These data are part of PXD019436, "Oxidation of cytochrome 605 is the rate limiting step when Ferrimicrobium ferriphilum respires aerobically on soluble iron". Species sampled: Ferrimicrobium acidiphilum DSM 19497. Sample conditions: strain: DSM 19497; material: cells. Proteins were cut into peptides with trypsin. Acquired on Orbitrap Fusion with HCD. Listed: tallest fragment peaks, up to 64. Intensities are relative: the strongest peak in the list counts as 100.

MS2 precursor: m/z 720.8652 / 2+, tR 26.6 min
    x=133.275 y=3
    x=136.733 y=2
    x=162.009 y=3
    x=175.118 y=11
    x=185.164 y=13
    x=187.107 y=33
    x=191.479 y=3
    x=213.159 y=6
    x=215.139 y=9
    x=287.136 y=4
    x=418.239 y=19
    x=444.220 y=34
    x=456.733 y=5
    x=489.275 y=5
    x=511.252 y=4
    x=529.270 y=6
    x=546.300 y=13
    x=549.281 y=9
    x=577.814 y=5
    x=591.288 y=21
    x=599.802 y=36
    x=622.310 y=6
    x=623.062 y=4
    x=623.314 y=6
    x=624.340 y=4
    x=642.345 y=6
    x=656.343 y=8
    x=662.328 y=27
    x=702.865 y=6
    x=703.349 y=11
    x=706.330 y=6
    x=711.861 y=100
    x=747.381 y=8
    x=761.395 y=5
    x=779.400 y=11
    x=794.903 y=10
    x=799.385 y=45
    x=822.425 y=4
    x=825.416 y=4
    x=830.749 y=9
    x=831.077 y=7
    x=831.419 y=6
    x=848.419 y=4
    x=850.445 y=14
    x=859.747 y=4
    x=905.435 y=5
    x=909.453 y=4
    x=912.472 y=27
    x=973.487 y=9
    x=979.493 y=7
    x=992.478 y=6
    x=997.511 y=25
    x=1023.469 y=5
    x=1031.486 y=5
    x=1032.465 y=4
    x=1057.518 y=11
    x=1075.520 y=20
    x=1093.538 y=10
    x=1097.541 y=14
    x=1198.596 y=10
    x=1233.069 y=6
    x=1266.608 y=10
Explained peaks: 175.118 is y1, 444.220 is y4, 591.288 is y5, 662.328 is y6, 799.385 is y7, 912.472 is y8, 456.733 is y8(2+), 1097.541 is y10, 549.281 is y10(2+), 1198.596 is y11, 599.802 is y11(2+), 656.343 is y12(2+), 529.270 is b5, 642.345 is b6, 779.400 is b7, 850.445 is b8, 997.511 is b9, 1266.608 is b12, 511.252 is b5-H2O, 624.340 is b6-H2O, 761.395 is b7-H2O, 979.493 is b9-H2O, 215.139 is a2, 711.861 is parent-H2O(2+), 287.136 is TGQ internal
Proposed peptides:
#1 ELTGQLHAFPGDR 99%
PTMs: none; Formula: C63H97N19O20; Theoretical neutral mass: 1439.7157 Da; Error: +0.1 ppm; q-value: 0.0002; From protein: 6,7-dimethyl-8-ribityllumazine synthase (ribH, A0A0D8FVQ7); Position in protein: 18-30; Peptide ends: one end was not made by the enzyme